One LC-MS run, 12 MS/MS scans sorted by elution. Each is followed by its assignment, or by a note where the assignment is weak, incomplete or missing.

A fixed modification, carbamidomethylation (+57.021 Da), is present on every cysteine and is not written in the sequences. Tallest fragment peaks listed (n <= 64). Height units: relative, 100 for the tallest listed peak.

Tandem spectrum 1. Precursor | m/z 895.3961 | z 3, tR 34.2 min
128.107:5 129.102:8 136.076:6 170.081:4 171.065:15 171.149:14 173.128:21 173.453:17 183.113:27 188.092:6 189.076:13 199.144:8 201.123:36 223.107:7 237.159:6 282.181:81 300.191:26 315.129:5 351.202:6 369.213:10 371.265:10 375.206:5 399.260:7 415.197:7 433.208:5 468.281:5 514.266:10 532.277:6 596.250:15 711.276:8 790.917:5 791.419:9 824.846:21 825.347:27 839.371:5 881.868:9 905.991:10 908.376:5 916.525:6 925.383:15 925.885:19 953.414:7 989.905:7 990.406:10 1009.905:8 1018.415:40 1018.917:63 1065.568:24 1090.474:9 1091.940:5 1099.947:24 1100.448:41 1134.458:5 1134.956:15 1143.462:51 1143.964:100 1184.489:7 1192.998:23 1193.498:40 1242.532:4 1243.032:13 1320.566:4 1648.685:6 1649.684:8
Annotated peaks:
- 596.250: y4
- 711.276: y5
- 839.371: y6
- 953.414: y7
- 1090.474: y8
- 1320.566: y10
- 1648.685: y13
- 824.846: y13^2+
- 881.868: y14^2+
- 925.383: y15^2+
- 989.905: y16^2+
- 1018.415: y17^2+
- 1099.947: y18^2+
- 1143.462: y19^2+
- 1192.998: y20^2+
- 1242.532: y21^2+
- 201.123: b2
- 300.191: b3
- 399.260: b4
- 129.102: y1-H2O
- 1009.905: y17-NH3^2+
- 1134.458: y19-H2O^2+
- 1134.956: y19-NH3^2+
- 1184.489: y20-NH3^2+
- 183.113: b2-H2O
- 282.181: b3-H2O
- 468.281: b5-H2O
- 173.128: a2
- 371.265: a4
- 171.149: internal-VV-CO
- 199.144: internal-VV
- 136.076: imm(Y)
- 825.347: y13^2+ iso1
- 925.885: y15^2+ iso1
- 990.406: y16^2+ iso1
- 1018.917: y17^2+ iso1
- 1100.448: y18^2+ iso1
- 1143.964: y19^2+ iso1
- 1193.498: y20^2+ iso1
- 1649.684: y13 iso1
Call: VTVVSYGESNPACTEHNKDCW[+15.9949]SK (confidence 0.75); alternatively none of these (confidence 0.25)

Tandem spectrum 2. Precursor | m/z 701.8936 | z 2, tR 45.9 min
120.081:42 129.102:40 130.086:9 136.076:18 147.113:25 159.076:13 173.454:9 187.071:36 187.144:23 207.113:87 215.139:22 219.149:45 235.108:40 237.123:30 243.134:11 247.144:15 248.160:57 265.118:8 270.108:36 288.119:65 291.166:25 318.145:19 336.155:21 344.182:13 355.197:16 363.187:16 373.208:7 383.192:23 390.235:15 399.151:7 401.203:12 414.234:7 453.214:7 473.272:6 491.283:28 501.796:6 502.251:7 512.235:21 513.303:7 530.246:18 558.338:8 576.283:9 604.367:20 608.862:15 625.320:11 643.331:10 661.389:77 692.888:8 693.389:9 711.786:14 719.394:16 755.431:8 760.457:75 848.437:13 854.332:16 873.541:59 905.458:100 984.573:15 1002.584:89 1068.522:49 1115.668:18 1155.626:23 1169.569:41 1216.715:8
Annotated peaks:
- 147.113: y1
- 248.160: y2
- 363.187: y3
- 491.283: y4
- 604.367: y5
- 661.389: y6
- 760.457: y7
- 873.541: y8
- 1002.584: y9
- 501.796: y9^2+
- 1115.668: y10
- 558.338: y10^2+
- 1216.715: y11
- 608.862: y11^2+
- 187.071: b2
- 288.119: b3
- 401.203: b4
- 530.246: b5
- 643.331: b6
- 1155.626: b11
- 129.102: y1-H2O
- 130.086: y1-NH3
- 473.272: y4-H2O
- 984.573: y9-H2O
- 270.108: b3-H2O
- 383.192: b4-H2O
- 512.235: b5-H2O
- 625.320: b6-H2O
- 159.076: a2
- 373.208: a4
- 502.251: a5
- 692.888: prec-H2O^2+
- 187.144: internal-TI-CO
- 215.139: internal-TI
- 243.134: internal-IE
- 344.182: internal-ETI
- 414.234: internal-GIKD
- 693.389: prec-H2O^2+ iso1
Call: GETIEIVGIKDTK (confidence 0.99)
Intensity explained: 58%; From protein: Elongation factor Tu (tuf, A0AA86DX87); Residues: 245-257; Protein's organism: Sulfurospirillum multivorans

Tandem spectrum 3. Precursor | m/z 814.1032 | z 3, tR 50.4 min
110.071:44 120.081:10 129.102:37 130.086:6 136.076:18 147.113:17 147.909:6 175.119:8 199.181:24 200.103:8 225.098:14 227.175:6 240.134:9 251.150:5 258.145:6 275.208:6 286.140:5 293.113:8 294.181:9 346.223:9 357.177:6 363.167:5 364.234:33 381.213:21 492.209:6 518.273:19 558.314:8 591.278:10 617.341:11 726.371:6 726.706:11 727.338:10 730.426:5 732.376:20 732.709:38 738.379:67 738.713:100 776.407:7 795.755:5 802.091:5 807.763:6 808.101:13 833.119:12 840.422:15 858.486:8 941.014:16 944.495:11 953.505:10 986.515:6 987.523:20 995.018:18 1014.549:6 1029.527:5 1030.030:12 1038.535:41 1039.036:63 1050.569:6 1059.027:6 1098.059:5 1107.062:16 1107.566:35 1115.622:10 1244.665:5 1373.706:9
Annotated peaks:
- 147.113: y1
- 294.181: y2
- 381.213: y3
- 518.273: y4
- 617.341: y5
- 730.426: y6
- 858.486: y7
- 987.523: y8
- 1115.622: y9
- 558.314: y9^2+
- 1244.665: y10
- 1373.706: y11
- 944.495: y16^2+
- 995.018: y17^2+
- 1038.535: y18^2+
- 1107.062: y19^2+
- 738.379: y19^3+
- 227.175: b2
- 364.234: b3
- 726.371: b7
- 840.422: b8
- 953.505: b9
- 129.102: y1-H2O
- 130.086: y1-NH3
- 1029.527: y18-H2O^2+
- 1098.059: y19-H2O^2+
- 346.223: b3-H2O
- 199.181: a2
- 807.763: prec-H2O^3+
- 225.098: internal-HS
- 240.134: internal-EK-H2O
- 251.150: internal-IH
- 258.145: internal-EK
- 110.071: imm(H)
- 120.081: imm(F)
- 738.713: y19^3+ iso1
- 808.101: prec-H2O^3+ iso1
- 1030.030: y18-H2O^2+ iso1
- 1039.036: y18^2+ iso1
- 1107.566: y19^2+ iso1
Call: LIHSTSSNLLEEKEQIVHSFK selected as M+1 (confidence 0.99)
Intensity explained: 77%; From protein: Methyl-accepting chemotaxis protein (SMUL_0505, A0AA86AJB3); Residues: 439-459; Protein's organism: Sulfurospirillum multivorans

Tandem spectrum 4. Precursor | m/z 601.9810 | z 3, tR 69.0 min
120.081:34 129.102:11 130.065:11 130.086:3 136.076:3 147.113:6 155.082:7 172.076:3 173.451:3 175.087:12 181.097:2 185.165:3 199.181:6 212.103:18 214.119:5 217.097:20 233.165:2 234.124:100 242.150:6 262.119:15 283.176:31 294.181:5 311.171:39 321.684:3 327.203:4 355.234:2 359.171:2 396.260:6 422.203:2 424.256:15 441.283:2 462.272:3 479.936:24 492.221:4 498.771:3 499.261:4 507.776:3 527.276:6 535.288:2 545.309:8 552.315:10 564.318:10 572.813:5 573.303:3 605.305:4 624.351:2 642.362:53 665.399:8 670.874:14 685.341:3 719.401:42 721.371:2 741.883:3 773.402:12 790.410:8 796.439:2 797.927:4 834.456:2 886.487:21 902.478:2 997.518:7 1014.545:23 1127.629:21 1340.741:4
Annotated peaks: no assignments
Call: none found

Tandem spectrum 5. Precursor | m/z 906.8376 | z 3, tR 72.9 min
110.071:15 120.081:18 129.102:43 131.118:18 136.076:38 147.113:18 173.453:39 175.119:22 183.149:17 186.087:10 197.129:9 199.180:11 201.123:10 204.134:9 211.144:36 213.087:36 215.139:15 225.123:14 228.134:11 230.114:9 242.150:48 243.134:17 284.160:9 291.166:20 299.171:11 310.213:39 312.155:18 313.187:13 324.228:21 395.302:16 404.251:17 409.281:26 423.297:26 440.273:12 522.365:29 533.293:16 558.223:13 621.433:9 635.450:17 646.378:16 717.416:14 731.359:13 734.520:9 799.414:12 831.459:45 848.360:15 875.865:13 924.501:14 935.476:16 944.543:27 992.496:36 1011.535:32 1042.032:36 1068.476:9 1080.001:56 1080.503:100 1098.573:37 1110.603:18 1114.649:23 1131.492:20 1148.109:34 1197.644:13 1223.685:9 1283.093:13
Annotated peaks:
- 175.119: y1
- 440.273: y3
- 924.501: y8
- 1011.535: y9
- 1110.603: y10
- 1223.685: y11
- 799.414: y15^2+
- 935.476: y19^2+
- 992.496: y20^2+
- 1042.032: y21^2+
- 1098.573: y22^2+
- 1148.109: y23^2+
- 1197.644: y24^2+
- 211.144: b2
- 324.228: b3
- 423.297: b4
- 522.365: b5
- 635.450: b6
- 734.520: b7
- 183.149: a2
- 395.302: a4
- 230.114: internal-ASA
- 242.150: internal-GAL
- 310.213: internal-PLV
- 313.187: internal-ALQ
- 409.281: internal-PLVV
- 621.433: internal-PLVVLV
- 110.071: imm(H)
Call: LPLVVLVNGGSASASEIVSGALQDHKR selected as M+1 (confidence 0.99)
Intensity explained: 44%; From protein: Carboxy-terminal-processing protease (prc2, A0AA86DYI4); Residues: 283-309; Protein's organism: Sulfurospirillum multivorans

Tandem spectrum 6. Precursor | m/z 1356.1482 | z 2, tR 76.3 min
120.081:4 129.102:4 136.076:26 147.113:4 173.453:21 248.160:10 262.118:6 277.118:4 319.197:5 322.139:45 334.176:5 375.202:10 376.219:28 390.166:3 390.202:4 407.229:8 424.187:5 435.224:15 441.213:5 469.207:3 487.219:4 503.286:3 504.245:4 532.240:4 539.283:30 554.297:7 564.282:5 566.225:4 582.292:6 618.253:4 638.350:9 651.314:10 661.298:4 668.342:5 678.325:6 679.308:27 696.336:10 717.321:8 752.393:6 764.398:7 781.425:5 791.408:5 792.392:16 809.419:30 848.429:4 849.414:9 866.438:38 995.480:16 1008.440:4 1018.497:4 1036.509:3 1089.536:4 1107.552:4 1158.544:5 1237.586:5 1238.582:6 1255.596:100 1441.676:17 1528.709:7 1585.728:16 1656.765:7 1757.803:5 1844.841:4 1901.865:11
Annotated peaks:
- 147.113: y1
- 248.160: y2
- 319.197: y3
- 376.219: y4
- 539.283: y5
- 638.350: y6
- 752.393: y7
- 995.480: y10
- 1158.544: y11
- 1255.596: y12
- 1441.676: y13
- 1528.709: y14
- 1585.728: y15
- 1656.765: y16
- 1757.803: y17
- 322.139: b3
- 435.224: b4
- 582.292: b5
- 696.336: b6
- 809.419: b7
- 866.438: b8
- 1844.841: b17
- 1901.865: b18
- 129.102: y1-H2O
- 1237.586: y12-H2O
- 564.282: b5-H2O
- 678.325: b6-H2O
- 679.308: b6-NH3
- 791.408: b7-H2O
- 792.392: b7-NH3
- 848.429: b8-H2O
- 849.414: b8-NH3
- 1036.509: b10-H2O
- 1107.552: b11-H2O
- 407.229: a4
- 554.297: a5
- 668.342: a6
- 781.425: a7
- 262.118: internal-FN
- 334.176: internal-GYI
- 375.202: internal-IFN
- 390.166: internal-PYE
- 618.253: internal-PYEGGN
- 120.081: imm(F)
- 136.076: imm(Y)
- 1238.582: y12-H2O iso1
Call: TGYIFNLGSTAGSWPYEGGNVYGATK selected as M+1 (confidence 0.99)
Intensity explained: 85%; From protein: Short-chain dehydrogenase/reductase subgroup 5 family protein (SMUL_0460, A0AA86ALL1); Residues: 129-154; Protein's organism: Sulfurospirillum multivorans

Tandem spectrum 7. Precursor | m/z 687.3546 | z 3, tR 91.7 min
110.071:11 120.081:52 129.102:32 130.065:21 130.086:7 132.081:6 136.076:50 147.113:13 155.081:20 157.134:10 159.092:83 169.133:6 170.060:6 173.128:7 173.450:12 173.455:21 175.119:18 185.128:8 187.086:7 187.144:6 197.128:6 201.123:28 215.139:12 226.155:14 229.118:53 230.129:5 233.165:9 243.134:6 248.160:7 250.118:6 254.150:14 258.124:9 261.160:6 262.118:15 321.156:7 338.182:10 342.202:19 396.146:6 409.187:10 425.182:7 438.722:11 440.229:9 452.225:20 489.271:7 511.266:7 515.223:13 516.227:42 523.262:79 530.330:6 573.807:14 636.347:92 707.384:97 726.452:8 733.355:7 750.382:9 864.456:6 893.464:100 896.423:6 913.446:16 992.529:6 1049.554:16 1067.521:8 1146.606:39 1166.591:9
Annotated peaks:
- 175.119: y1
- 338.182: y2
- 452.225: y3
- 523.262: y4
- 707.384: y6
- 893.464: y7
- 992.529: y8
- 1049.554: y9
- 1146.606: y10
- 573.807: y10^2+
- 229.118: b2
- 342.202: b3
- 489.271: b4
- 750.382: b6
- 913.446: b7
- 1067.521: b9
- 1166.591: b10
- 321.156: y2-NH3
- 438.722: y7-NH3^2+
- 733.355: b6-NH3
- 896.423: b7-NH3
- 201.123: a2
- 155.081: internal-PG
- 157.134: internal-AL-CO
- 185.128: internal-AL
- 215.139: internal-EL-CO
- 230.129: internal-WA-CO
- 233.165: internal-LF-CO
- 243.134: internal-EL
- 254.150: internal-PGV
- 258.124: internal-WA
- 261.160: internal-LF
- 262.118: internal-FN
- 409.187: internal-FFN
- 425.182: internal-FNY
- 440.229: internal-PGVW
- 511.266: internal-PGVWA
- 120.081: imm(F)
- 136.076: imm(Y)
- 159.092: imm(W)
Call: VELFFNYPGVWALANYR selected as M+1 (confidence 0.99)
Intensity explained: 72%; From protein: serine O-acetyltransferase (SMUL_1655, A0AA86ANY8); Residues: 28-44; Protein's organism: Sulfurospirillum multivorans

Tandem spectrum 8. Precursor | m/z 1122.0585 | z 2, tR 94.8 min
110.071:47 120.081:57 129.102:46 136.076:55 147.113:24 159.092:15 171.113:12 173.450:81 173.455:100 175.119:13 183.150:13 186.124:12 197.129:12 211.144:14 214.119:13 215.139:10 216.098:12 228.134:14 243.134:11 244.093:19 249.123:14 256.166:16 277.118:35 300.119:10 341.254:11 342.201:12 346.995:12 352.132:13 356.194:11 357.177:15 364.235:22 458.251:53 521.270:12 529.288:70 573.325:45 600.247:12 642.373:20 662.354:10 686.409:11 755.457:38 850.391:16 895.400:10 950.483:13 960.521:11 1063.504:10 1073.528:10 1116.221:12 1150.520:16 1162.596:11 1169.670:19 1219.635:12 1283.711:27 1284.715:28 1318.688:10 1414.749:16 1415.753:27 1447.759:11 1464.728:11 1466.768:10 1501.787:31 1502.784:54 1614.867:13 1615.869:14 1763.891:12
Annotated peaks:
- 175.119: y1
- 458.251: y3
- 529.288: y4
- 642.373: y5
- 755.457: y6
- 1169.670: y10
- 1283.711: y11
- 1414.749: y12
- 1501.787: y13
- 1614.867: y14
- 277.118: b2
- 249.123: a2
- 352.132: internal-MGY
- 120.081: imm(F)
- 136.076: imm(Y)
- 159.092: imm(W)
- 1284.715: y11 iso1
- 1415.753: y12 iso1
- 1502.784: y13 iso1
- 1615.869: y14 iso1
Call: FEMGYLSMNSDLVIIAPWR selected as M+1 (confidence 0.99)
Intensity explained: 43%; From protein: Argininosuccinate synthase (argG, A0AA86ANM8); Residues: 132-150; Protein's organism: Sulfurospirillum multivorans

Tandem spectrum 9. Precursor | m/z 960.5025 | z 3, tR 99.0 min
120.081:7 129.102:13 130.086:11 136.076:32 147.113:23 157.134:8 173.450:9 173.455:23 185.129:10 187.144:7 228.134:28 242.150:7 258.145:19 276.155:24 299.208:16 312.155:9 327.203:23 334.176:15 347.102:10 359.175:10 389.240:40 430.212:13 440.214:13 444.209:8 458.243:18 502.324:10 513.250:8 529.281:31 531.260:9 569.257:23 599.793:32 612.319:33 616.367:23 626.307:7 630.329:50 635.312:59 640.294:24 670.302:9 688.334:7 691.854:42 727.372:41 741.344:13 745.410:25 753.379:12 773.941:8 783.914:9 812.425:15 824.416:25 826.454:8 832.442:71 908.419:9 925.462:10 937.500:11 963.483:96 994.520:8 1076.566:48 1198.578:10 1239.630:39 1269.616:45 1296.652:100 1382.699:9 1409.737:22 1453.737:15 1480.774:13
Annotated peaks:
- 147.113: y1
- 276.155: y2
- 389.240: y3
- 502.324: y4
- 616.367: y5
- 745.410: y6
- 832.442: y7
- 963.483: y8
- 1076.566: y9
- 1239.630: y10
- 1296.652: y11
- 1409.737: y12
- 1480.774: y13
- 228.134: b3
- 327.203: b4
- 458.243: b5
- 529.281: b6
- 630.329: b7
- 130.086: y1-NH3
- 258.145: y2-H2O
- 612.319: b7-H2O
- 129.102: a2
- 299.208: a4
- 157.134: internal-AL-CO
- 185.129: internal-AL
- 242.150: internal-AIG
- 334.176: internal-IGY
- 359.175: internal-GAVM
- 444.209: internal-SENI
- 136.076: imm(Y)
Call: VGAVMATP[+15.9949]VDQEALAIGYLMSENIIEK selected as M+1 (confidence 0.85); alternatively VGAVMATPVDQEALAIGYLM[+15.9949]SENIIEK selected as M+1 (confidence 0.05)
Localization is not certain.
Intensity explained: 61%; From protein: Sulfur carrier protein FdhD (fdhD, A0AA86AQS4); Residues: 39-65; Protein's organism: Sulfurospirillum multivorans

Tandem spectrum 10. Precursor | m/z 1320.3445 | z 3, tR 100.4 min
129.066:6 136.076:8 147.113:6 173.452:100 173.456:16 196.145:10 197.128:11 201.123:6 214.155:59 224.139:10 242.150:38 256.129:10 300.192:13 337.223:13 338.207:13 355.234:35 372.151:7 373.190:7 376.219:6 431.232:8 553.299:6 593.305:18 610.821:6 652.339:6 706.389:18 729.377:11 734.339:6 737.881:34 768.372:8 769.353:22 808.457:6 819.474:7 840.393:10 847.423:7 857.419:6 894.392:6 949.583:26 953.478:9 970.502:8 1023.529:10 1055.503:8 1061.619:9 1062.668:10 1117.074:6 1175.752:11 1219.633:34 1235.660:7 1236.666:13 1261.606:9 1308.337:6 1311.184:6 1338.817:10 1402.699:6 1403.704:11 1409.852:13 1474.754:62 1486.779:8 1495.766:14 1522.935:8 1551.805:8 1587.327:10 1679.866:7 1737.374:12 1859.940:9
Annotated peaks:
- 147.113: y1
- 593.305: y5
- 706.389: y6
- 819.474: y7
- 1219.633: y11
- 1474.754: y14
- 737.881: y14^2+
- 1402.699: y27^2+
- 242.150: b2
- 355.234: b3
- 857.419: b8
- 970.502: b9
- 224.139: b2-H2O
- 337.223: b3-H2O
- 338.207: b3-NH3
- 768.372: b7-H2O
- 769.353: b7-NH3
- 840.393: b8-NH3
- 953.478: b9-NH3
- 1023.529: b10-H2O
- 214.155: a2
- 201.123: internal-LS
- 256.129: internal-PGT
- 372.151: internal-GNEA
- 136.076: imm(Y)
Call: QILMGNEAIALGLIHSGVDMLSGYPGTPSSEILGNFQK selected as M+1 (confidence 0.65); alternatively QILMGNEAIALGLIHAGVDM[+15.9949]ISGYPGTPSSEILGNFQK selected as M+1 (confidence 0.20)
More than one peptide fits the precursor and some of the fragments.

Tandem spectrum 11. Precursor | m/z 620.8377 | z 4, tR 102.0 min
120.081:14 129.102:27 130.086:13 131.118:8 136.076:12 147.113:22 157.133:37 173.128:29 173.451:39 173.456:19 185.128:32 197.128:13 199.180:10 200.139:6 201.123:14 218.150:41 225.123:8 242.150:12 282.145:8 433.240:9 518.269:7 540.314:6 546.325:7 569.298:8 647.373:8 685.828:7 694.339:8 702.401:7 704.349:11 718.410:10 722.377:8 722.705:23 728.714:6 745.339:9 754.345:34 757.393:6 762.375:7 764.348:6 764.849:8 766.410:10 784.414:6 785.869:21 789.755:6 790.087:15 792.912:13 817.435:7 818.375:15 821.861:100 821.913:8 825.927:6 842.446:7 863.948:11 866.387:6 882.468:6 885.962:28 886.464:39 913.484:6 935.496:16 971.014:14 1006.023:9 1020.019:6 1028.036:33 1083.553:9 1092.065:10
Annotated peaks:
- 147.113: y1
- 218.150: y2
- 433.240: y4
- 546.325: y5
- 647.373: y6
- 718.410: y7
- 757.393: y14^2+
- 792.912: y15^2+
- 842.446: y16^2+
- 885.962: y17^2+
- 935.496: y18^2+
- 971.014: y19^2+
- 1028.036: y20^2+
- 1092.065: y21^2+
- 185.128: b2
- 540.314: b5
- 129.102: y1-H2O
- 130.086: y1-NH3
- 200.139: y2-H2O
- 201.123: y2-NH3
- 1083.553: y21-NH3^2+
- 157.133: a2
- 886.464: y17^2+ iso1
Call: IALQNAVSVASLLLTTEATITNAK plus a calcium ion in place of two protons (+37.947 Da), site not determined (confidence 0.90)
From protein: Chaperonin GroEL (groL, A0AA86AMM9); Residues: 500-523; Protein's organism: Sulfurospirillum multivorans

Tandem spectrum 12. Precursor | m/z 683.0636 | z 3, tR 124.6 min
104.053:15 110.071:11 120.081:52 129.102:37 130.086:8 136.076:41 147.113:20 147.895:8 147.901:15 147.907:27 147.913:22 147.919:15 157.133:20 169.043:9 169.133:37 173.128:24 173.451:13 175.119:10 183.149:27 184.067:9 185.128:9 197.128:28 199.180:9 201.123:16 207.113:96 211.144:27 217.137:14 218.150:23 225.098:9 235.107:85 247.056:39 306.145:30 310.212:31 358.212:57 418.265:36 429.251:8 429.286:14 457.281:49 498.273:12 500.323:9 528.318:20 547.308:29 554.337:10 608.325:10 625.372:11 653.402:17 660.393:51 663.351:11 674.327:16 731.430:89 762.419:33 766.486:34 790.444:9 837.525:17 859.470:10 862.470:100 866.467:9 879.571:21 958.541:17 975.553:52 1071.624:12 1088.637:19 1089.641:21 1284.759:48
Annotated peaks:
- 147.113: y1
- 218.150: y2
- 418.265: y4
- 547.308: y5
- 660.393: y6
- 731.430: y7
- 862.470: y8
- 975.553: y9
- 1088.637: y10
- 1284.759: y12
- 235.107: b2
- 306.145: b3
- 663.351: b6
- 762.419: b7
- 859.470: b8
- 958.541: b9
- 1071.624: b10
- 129.102: y1-H2O
- 130.086: y1-NH3
- 201.123: y2-NH3
- 498.273: b5-H2O
- 207.113: a2
- 157.133: internal-AI-CO
- 169.133: internal-VP-CO
- 183.149: internal-PI-CO
- 185.128: internal-AI
- 197.128: internal-VP
- 211.144: internal-PI
- 310.212: internal-PVL
- 358.212: internal-PIF
- 429.251: internal-FAPI
- 457.281: internal-PIFV
- 554.337: internal-PIFVP
- 625.372: internal-PVLLMA
- 653.402: internal-PIFVPV
- 104.053: imm(M)
- 120.081: imm(F)
- 1089.641: y10 iso1
Call: SFAPIFVPVLLMAIESIAK selected as M+1 (confidence 0.99)
Intensity explained: 74%; From protein: D-glycerate transporter (SMUL_0617, A0AA86E1M0); Residues: 230-248; Protein's organism: Sulfurospirillum multivorans

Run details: The study covers Sulfurospirillum multivorans and Sulfurospirillum cavolei NBRC 109482. Conditions of this sample: material: cells; extract: crude extract, short SDS gel cleanup. Digestion enzyme: trypsin. Instrument and fragmentation method: Orbitrap Fusion, HCD.